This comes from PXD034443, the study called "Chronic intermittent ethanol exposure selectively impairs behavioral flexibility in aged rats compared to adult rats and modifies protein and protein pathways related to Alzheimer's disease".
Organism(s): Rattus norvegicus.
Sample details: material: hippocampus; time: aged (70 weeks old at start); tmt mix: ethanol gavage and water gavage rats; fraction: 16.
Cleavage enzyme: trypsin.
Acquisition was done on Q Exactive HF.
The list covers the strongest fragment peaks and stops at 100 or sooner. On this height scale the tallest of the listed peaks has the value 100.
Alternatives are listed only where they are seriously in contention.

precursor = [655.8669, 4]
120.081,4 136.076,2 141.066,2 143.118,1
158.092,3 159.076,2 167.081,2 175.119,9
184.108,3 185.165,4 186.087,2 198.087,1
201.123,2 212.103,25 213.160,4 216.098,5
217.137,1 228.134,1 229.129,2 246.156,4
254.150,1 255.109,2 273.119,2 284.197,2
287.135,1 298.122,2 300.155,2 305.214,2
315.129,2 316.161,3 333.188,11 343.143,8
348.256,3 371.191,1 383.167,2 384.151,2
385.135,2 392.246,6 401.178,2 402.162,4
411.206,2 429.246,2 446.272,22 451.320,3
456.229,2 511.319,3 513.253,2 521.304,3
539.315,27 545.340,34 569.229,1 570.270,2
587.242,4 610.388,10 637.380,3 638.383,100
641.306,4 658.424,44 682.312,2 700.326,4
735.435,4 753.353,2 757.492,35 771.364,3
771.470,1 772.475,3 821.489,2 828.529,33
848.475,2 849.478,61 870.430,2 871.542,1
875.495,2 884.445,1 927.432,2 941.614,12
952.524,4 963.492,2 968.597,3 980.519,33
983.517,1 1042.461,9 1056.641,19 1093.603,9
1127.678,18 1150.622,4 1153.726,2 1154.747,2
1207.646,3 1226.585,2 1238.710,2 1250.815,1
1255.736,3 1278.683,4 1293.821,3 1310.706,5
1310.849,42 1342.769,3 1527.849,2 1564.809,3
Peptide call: [TMTpro]-SFVPNMIGGASQADLAVLVISAR (99%)
Modified residues: a TMTpro tag on the N-terminus | Molecular formula: C110[13C]7H195N29[15N]2O34S | Calculated monoisotopic mass: 2619.4379 Da | Precursor mass error: +0.2 ppm | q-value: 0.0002 | Order taken from the database: none
Explained peaks: 120.08 [imm F]; 141.07 [int AS-H2O]; 158.09 [y1-NH3]; 159.08 [int AS]; 175.12 [y1]; 184.11 [int PN-CO]; 185.17 [int VL-CO]; 186.09 [int GGA]; 198.09 [int SQ-H2O]; 201.12 [int IS]; 212.10 [int PN]; 213.16 [int VL]; 216.10 [int SQ]; 228.13 [int IGG]; 229.13 [y2-NH3]; 246.16 [y2]; 273.12 [int GGAS]; 284.20 [int LAV]; 287.14 [int ASQ]; 300.16 [int ADL]; 305.21 [intact tag]; 315.13 [int QAD]; 316.16 [y3-NH3]; 333.19 [y3]; 343.14 [int PNM]; 371.19 [int ADLA]; 392.25 [b1]; 402.16 [int SQAD]; 429.25 [y4-NH3]; 446.27 [y4]; 456.23 [int PNMI]; 511.32 [a2]; 521.30 [b2-H2O]; 539.32 [b2]; 545.34 [y5]; 570.27 [int PNMIGG]; 610.39 [a3]; 638.38 [b3]; 658.42 [y6]; 735.44 [b4]; 757.49 [y7]; 821.49 [a5]; 828.53 [y8]; 849.48 [b5]; 941.61 [y9]; 952.52 [a6]; 963.49 [b6-NH3]; 980.52 [b6]; 983.52 [y20-NH3^2+]; 1056.64 [y10]; 1093.60 [b7]; 1127.68 [y11]; 1150.62 [b8]; 1207.65 [b9]; 1238.71 [y12-NH3]; 1255.74 [y12]; 1278.68 [b10]; 1342.77 [y13]; 1527.85 [y16]; 1564.81 [b13]